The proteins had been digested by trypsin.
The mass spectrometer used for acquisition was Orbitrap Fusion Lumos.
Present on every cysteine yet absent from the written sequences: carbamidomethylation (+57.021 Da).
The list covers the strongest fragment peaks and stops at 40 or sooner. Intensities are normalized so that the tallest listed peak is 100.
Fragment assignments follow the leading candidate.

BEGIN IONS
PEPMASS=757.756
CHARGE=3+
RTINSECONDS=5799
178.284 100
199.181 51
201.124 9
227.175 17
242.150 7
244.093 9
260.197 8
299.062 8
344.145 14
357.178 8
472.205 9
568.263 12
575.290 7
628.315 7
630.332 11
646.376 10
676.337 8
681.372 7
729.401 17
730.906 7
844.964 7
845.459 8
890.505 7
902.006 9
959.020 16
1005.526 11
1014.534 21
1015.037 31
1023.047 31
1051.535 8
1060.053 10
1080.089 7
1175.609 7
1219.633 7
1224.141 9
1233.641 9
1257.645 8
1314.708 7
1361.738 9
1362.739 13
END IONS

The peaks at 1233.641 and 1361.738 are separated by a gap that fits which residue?
Observed 128.097, residue mass 128.095, matched to lysine (K).

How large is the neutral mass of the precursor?
2270.246 Da, calculated as (m/z − 1.00728) × 3.

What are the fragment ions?
y2 +LK at 260.197, y5 +KEE at 646.376, y7 +ML at 890.505, y8 +D at 1005.526, y10 +EV at 1233.641, y11 +K at 1361.738, y11^2 at 681.372, y12^2 +V at 730.906, y14^2 +DL at 844.964, y16^2 +DI at 959.020, y17^2 +Q at 1023.047, b2 +LL at 227.175, y17-NH3^2 at 1014.534, a2 at 199.181, internal-DID at 344.145, internal-LQD at 357.178, internal-QDID at 472.205, y14^2 M+1 at 845.459, y17-NH3^2 M+1 at 1015.037, y11 M+1 at 1362.739

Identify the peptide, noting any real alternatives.
1) LLQDIDLVKEVDMLKEELK - 99%